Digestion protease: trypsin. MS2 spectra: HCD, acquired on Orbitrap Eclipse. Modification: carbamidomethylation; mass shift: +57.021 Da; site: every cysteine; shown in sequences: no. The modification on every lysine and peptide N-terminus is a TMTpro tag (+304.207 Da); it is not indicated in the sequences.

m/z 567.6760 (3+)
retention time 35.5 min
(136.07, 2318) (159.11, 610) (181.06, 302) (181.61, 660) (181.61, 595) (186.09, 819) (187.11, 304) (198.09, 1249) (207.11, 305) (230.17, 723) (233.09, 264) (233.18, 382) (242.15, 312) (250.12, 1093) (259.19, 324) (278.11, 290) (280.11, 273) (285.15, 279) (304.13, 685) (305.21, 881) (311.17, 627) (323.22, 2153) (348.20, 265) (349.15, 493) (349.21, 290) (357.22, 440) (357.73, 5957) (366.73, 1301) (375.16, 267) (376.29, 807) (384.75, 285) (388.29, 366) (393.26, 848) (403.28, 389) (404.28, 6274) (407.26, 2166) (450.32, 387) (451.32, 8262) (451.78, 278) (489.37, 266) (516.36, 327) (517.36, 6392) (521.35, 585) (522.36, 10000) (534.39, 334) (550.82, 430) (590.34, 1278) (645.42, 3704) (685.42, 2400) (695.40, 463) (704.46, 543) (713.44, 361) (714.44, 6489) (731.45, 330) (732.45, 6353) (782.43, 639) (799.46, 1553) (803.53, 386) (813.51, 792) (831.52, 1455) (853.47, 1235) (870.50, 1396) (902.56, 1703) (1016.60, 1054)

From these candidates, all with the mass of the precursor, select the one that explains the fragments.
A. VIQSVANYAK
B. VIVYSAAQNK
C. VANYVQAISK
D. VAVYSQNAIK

Select A (VIQSVANYAK). b and y ions with a match: 12 for A, 3 for B, 2 for C and 2 for D.

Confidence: 99%
Annotated peaks:
* 451.32 = y1
* 522.36 = y2
* 685.42 = y3
* 799.46 = y4
* 870.50 = y5
* 404.28 = b1
* 517.36 = b2
* 645.42 = b3
* 732.45 = b4
* 831.52 = b5
* 902.56 = b6
* 1016.60 = b7
* 782.43 = y4-NH3
* 853.47 = y5-NH3
* 714.44 = b4-H2O
* 813.51 = b5-H2O
* 376.29 = a1
* 489.37 = a2
* 704.46 = a4
* 803.53 = a5
* 159.11 = internal SV-CO
* 186.09 = internal AN
* 187.11 = internal SV
* 242.15 = internal IQ
* 250.12 = internal NY-CO
* 278.11 = internal NY
* 285.15 = internal VAN
* 349.15 = internal ANY
* 136.07 = imm(Y)
* 305.21 = tag ion